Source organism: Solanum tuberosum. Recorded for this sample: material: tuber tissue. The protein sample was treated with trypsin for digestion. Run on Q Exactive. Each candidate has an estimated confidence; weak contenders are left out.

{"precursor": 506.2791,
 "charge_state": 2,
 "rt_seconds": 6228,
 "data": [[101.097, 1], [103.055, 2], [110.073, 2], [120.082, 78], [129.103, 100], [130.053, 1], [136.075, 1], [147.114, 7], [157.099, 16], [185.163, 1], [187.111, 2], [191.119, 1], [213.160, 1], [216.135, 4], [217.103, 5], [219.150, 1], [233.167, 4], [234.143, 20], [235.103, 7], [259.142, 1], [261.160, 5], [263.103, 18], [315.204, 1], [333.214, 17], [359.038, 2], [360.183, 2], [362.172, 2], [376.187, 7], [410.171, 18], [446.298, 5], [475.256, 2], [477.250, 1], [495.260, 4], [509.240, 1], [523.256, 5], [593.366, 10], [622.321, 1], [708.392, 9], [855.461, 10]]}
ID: GVFDFIVSK - 0.99
Modifications: none
Molecular formula: C49H74N10O13
Monoisotopic mass: 1010.5437 Da
Share of listed intensity explained: 91%
Measured neutral mass: 1010.544 Da
Order not fixed by the main ion series: G1-V2
Fragment ions:
imm F	120.082
a2	129.103
y1	147.114
b2	157.099
int. IV-CO	185.163
int. IV	213.160
y2-H2O	216.135
int. FI-CO	233.167
y2	234.143
int. FI	261.160
int. FD	263.103
y3-H2O	315.204
y3	333.214
int. VFD	362.172
int. DFI	376.187
int. FDF	410.171
y4	446.298
int. DFIV	475.256
int. VFDF	509.240
int. FDFI	523.256
y5	593.366
y6	708.392
y7	855.461